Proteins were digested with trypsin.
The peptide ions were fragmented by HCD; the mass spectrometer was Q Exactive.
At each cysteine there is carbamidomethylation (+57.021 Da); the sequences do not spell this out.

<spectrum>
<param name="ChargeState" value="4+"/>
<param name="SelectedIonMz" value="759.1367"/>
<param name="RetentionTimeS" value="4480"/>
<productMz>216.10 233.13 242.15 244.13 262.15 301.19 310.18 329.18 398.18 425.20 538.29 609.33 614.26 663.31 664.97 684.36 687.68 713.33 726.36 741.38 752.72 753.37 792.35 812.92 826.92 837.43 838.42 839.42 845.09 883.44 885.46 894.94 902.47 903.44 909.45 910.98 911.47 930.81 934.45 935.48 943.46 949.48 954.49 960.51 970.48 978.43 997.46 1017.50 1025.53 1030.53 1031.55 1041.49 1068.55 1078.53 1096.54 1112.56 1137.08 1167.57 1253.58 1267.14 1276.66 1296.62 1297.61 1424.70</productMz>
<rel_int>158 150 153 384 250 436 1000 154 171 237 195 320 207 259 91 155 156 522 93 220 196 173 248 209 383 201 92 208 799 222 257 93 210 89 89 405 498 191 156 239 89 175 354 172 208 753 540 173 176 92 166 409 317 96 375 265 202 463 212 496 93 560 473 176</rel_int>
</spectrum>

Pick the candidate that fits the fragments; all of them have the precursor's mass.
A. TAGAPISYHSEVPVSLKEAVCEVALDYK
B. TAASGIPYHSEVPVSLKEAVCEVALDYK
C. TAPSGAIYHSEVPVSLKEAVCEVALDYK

The answer is TAASGIPYHSEVPVSLKEAVCEVALDYK, option B.

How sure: very strong, 99%
Ion assignments: 310.18 is y2, 845.09 is y22^3, 1296.62 is y11, 997.46 is y8, 1267.14 is y22^2, 1167.57 is y10, 910.98 is y16^2, 244.13 is b3, 1096.54 is y9, 954.49 is y26^3, 609.33 is y5, 1068.55 is y19^2, 425.20 is y3, 902.47 is y16-NH3^2, 812.92 is y14^2, 614.26 is internal-PYHSE, 1137.08 is y20^2, 837.43 is y7, 538.29 is y4, 930.81 is y25^3, 1424.70 is y12, 960.51 is y17^2, 398.18 is internal-PYH, 216.10 is internal-ASG, 329.18 is internal-KEA, 1078.53 is y9-H2O